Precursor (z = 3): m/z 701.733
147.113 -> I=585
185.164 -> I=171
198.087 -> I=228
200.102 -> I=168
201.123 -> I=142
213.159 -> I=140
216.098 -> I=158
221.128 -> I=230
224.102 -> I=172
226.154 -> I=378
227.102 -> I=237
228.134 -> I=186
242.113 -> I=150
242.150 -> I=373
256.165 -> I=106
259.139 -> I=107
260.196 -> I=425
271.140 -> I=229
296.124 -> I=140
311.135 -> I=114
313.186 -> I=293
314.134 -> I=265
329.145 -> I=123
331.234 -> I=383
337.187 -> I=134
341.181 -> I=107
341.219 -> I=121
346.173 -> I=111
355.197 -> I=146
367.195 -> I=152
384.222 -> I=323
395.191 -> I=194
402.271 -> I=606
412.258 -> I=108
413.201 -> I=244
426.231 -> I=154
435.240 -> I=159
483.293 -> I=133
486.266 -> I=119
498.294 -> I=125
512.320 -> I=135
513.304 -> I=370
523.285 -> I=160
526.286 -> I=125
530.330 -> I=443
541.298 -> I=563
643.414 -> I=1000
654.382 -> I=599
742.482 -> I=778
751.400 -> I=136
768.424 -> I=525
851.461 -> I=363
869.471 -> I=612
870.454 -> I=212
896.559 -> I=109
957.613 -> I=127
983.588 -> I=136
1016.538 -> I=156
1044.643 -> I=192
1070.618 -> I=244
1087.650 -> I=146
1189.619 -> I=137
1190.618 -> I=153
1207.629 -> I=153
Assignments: 147.113 [y1+ +K], 260.196 [y2+ +L], 331.234 [y3+ +A], 402.271 [y4+ +A], 530.330 [y5+ +Q], 643.414 [y6+ +L], 742.482 [y7+ +V], 1087.650 [y10+ +SSK[Carbamyl]], 226.154 [b2+ +KP], 355.197 [b3+ +E], 541.298 [b5+ +SV], 654.382 [b6+ +L], 768.424 [b7+ +N], 869.471 [b8+ +T], 435.240 [b8++], 1016.538 [b9+ +F], 851.461 [b15++], 513.304 [y5-NH3+], 896.559 [y8-NH3+], 983.588 [y9-NH3+], 1070.618 [y10-NH3+], 337.187 [b3-H2O+], 523.285 [b5-H2O+], 751.400 [b7-NH3+], 426.231 [b8-H2O++], 185.164 [internal VL-CO], 198.087 [internal NT-H2O], 200.102 [internal QA], 213.159 [internal VL], 216.098 [internal NT], 227.102 [internal PE], 228.134 [internal LN], 242.150 [internal LQ], 256.165 [internal AAL], 259.139 [internal SK[Carbamyl]], 271.140 [internal QAA], 296.124 [internal PES-H2O], 313.186 [internal LQA], 314.134 [internal PES], 341.219 [internal VLQ], 346.173 [internal SSK[Carbamyl]], 384.222 [internal LQAA], 412.258 [internal VLQA], 413.201 [internal PESV], 512.320 [internal K[Carbamyl]VLQ], 526.286 [internal PESVL]
Peptide candidates:
* KPESVLNTFSSK[Carbamyl]VLQAALK - highly likely, 90%
Molecular formula: C94H159N25O29
Theoretical neutral mass: 2102.1736 Da
Intensity explained: 83%
Bonds covered: 14 of 18
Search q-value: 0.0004
Observed mass: 2102.177 Da

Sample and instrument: The peptides result from digestion with trypsin. The fragments were produced by HCD.